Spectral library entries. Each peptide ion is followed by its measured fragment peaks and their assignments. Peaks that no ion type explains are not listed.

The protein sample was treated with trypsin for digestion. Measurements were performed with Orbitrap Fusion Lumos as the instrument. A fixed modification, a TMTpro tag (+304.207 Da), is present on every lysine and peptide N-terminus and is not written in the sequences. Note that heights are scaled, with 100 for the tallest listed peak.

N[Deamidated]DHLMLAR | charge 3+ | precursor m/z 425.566
110.071 67 immonium H
175.118 18 y1
217.137 8 internal LM-28
229.129 9 y2-17
245.132 8 internal LM
246.156 9 y2
253.092 5 internal DH
305.214 8 cleaved tag
327.661 8 b3-18(2+)
336.666 47 b3(2+)
342.212 8 y3-17
359.239 22 y3
370.714 10 y6(2+)
393.209 6 b4(2+)
420.241 18 b1
428.228 5 y7(2+)
473.254 5 y4-17
490.279 76 y4
507.272 4 a2
535.267 100 b2
603.363 49 y5
644.331 8 a3
654.316 6 b3-18
672.326 20 b3
740.424 12 y6
855.450 5 y7
Match probability: 0.99